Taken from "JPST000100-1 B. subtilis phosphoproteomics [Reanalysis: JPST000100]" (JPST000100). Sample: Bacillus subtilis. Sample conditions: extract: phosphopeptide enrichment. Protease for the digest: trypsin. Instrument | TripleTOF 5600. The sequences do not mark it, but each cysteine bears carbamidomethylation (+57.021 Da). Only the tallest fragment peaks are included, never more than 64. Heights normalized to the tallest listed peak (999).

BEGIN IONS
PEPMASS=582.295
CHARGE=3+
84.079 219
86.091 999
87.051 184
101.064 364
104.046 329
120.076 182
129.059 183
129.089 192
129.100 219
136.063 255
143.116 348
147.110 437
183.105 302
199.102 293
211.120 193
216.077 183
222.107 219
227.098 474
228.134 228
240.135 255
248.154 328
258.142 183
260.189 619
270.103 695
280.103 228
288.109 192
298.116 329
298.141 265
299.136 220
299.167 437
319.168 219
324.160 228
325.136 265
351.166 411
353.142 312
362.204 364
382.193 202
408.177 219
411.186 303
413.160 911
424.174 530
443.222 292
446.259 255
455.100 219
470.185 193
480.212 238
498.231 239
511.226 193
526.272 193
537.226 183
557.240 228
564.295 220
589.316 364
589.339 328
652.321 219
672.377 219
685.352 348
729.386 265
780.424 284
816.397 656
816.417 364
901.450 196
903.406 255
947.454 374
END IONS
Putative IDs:
1) GIQVGTEIMSGPEADIK (probable, 90%)
Elemental formula: C74H125N19O27S
Calculated monoisotopic mass: 1743.8713 Da
Matched intensity: 13%
Bond coverage: 6 of 16
Protein: Large ribosomal subunit protein uL2 (rplB, P42919)
Taxon: Bacillus subtilis
Residues the ladder does not order: G1-Q3, V4-E7, G11-E13, A14-K17
Fragment matches: [(446.259, "y4"), (729.386, "y7"), (816.417, "y8"), (947.454, "y9"), (299.167, "b3"), (685.352, "b7"), (780.424, "b8-H2O"), (143.116, "a2")]